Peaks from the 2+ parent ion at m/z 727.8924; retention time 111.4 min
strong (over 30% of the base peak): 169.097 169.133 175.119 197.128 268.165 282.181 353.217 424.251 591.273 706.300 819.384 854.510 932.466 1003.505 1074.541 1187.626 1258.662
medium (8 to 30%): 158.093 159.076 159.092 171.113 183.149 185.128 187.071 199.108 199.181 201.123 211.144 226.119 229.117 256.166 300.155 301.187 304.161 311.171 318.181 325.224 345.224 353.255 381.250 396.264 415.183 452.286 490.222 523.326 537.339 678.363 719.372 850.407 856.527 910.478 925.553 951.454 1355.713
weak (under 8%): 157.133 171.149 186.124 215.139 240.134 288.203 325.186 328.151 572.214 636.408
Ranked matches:
- VPALAALLDTGEER: 99%
PTMs: none; Elemental formula: C63H107N17O22; Precursor mass error: -5.1 ppm; Matched intensity: 75%; Bonds covered: 12 of 13; Precursor neutral mass: 1453.770 Da; Order not shown by the fragments: G11-E12
Fragment ions:
1003.505 → y_9+
1074.541 → y_10+
591.273 → y_5+
282.181 → internal-PAL
819.384 → y_7+
169.097 → internal-PA
932.466 → y_8+
268.165 → b_3+
353.217 → internal-PALA
197.128 → b_2+
1187.626 → y_11+
1258.662 → y_12+
175.119 → y_1+
706.300 → y_6+
169.133 → a_2+
353.255 → a_4+
304.161 → y_2+
381.250 → b_4+
537.339 → internal-PALAAL
452.286 → b_5+
256.166 → internal-ALA
185.128 → internal-AL
523.326 → b_6+
187.071 → internal-GE
678.363 → y_13++
229.117 → internal-LD
1355.713 → y_13+
159.076 → internal-TG
201.123 → internal-LD-CO
158.093 → y_1-NH3+
490.222 → y_4+
157.133 → internal-AL-CO
636.408 → b_7+

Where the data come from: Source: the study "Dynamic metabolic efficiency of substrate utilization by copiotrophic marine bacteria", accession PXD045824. The study's record names Alteromonas macleodii and Ruegeria pomeroyi DSS-3. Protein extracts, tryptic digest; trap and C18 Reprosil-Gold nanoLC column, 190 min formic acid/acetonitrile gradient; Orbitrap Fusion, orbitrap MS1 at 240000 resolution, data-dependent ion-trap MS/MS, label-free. The sample: strain: DSS-3; material: cells; medium: glucose + acetate. Protein digestion was performed with trypsin. Spectra were acquired on Orbitrap Fusion.